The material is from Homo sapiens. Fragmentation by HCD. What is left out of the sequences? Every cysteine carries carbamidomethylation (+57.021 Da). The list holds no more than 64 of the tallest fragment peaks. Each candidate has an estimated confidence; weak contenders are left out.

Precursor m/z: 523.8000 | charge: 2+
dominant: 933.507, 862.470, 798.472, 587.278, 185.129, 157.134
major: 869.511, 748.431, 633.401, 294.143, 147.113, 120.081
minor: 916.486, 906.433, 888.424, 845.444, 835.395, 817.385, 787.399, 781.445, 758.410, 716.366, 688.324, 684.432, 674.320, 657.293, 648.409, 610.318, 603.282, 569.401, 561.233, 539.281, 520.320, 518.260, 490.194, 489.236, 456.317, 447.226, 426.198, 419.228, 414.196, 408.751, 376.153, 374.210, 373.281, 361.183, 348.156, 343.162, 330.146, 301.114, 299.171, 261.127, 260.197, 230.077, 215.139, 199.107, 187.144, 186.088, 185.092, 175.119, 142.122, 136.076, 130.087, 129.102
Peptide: LANDLM(+15.99)LIK (prob. 99%)
Share of listed intensity explained: 69%
Backbone bonds with an ion: 8 of 8
Species: Homo sapiens
Precursor neutral mass: 1045.585 Da
Order taken from the database: none
What each peak is: 129.102 [y1-H2O], 130.087 [y1-NH3], 147.113 [y1], 157.134 [a2], 185.129 [b2], 186.088 [int(AN)], 230.077 [int(ND)], 260.197 [y2], 261.127 [int(LM(+15.99))], 299.171 [b3], 301.114 [int(AND)], 343.162 [int(NDL)], 373.281 [y3], 374.210 [int(LM(+15.99)L)], 376.153 [int(DLM(+15.99))], 414.196 [b4], 456.317 [y4-CH4SO], 489.236 [int(DLM(+15.99)L)], 490.194 [int(NDLM(+15.99))], 520.320 [y4], 569.401 [y5-CH4SO], 610.318 [b6-CH4SO], 633.401 [y5], 657.293 [b6-NH3], 674.320 [b6], 684.432 [y6-CH4SO], 748.431 [y6], 787.399 [b7], 798.472 [y7-CH4SO], 845.444 [y7-NH3], 862.470 [y7], 869.511 [y8-CH4SO], 916.486 [y8-NH3], 933.507 [y8]